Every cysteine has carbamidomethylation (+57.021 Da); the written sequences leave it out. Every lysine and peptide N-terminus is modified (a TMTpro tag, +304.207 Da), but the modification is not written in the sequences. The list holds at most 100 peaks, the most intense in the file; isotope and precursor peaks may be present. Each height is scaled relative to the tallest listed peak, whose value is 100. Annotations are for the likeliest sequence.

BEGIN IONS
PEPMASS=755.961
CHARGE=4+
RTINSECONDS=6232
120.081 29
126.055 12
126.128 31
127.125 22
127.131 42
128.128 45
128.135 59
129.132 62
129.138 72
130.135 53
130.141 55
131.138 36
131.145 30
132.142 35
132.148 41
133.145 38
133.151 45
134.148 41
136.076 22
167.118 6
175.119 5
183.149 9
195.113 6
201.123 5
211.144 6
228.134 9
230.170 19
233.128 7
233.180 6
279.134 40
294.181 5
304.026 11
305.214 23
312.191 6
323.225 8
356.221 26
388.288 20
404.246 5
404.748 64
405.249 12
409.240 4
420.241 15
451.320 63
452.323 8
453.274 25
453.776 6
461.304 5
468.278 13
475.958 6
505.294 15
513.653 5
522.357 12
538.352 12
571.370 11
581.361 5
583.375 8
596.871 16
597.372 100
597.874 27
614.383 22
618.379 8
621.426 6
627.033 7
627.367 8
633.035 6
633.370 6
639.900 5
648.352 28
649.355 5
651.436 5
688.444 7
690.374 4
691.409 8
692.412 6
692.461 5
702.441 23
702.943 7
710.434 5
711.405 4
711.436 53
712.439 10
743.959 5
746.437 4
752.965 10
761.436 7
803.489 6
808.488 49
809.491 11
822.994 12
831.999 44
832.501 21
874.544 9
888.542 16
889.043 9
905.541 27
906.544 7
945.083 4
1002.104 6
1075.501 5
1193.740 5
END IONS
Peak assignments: y1 +K (451.320); y2 +Y (614.383); y3 +P (711.436); y3 2+ (356.221); y4 +P (808.488); y4 2+ (404.748); y5 +P (905.541); y5 2+ (453.274); b1 +D (420.241); b3 +LD (648.352); b4 +I (761.436); b5 +K (1193.740); b5 2+ (597.372); b7 2+ +PI (702.441); b8 2+ +T (752.965); b9 2+ +T (803.489); b10 2+ +G (831.999); b11 2+ +I (888.542); b12 2+ +I (945.083); b13 2+ +N (1002.104); b8-H2O 2+ (743.959); b10-H2O 2+ (822.994); int(PP-CO) (167.118); int(PI-CO) (183.149); int(PP) (195.113); int(PI) (211.144); int(IN) (228.134); int(PIT-H2O) (294.181); int(PIT) (312.191); int(LPPP) (405.249); imm Y (136.076); whole tag (305.214); reporter ion (126.128); reporter ion (127.125); reporter ion (127.131); reporter ion (128.128); reporter ion (128.135); reporter ion (129.132); reporter ion (129.138); reporter ion (130.135); reporter ion (130.141); reporter ion (131.138); reporter ion (131.145); reporter ion (132.142); reporter ion (132.148); reporter ion (133.145); reporter ion (133.151); reporter ion (134.148); y1 M+1 (452.323); y5 2+ M+1 (453.776); b5 2+ M+1 (597.874); b3 M+1 (649.355); b7 2+ M+1 (702.943); y3 M+1 (712.439); y4 M+1 (809.491); b10 2+ M+1 (832.501); b11 2+ M+1 (889.043); y5 M+1 (906.544)
Rank 1: DLDIKPITTGIINLPPPYK - 99%
Formula: C123[13C]21H237N25[15N]6O37; Monoisotopic mass: 3019.8143 Da; Explained intensity: 80%; Bond coverage: 16 of 18; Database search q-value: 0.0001; Measured neutral mass: 3019.815 Da; Order taken from the database: L2-D3, P6-I7

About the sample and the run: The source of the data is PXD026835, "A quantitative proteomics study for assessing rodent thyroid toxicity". The biological material was derived from Rattus norvegicus. Cleaved with trypsin. Fragmentation by HCD; spectra measured on Q Exactive HF.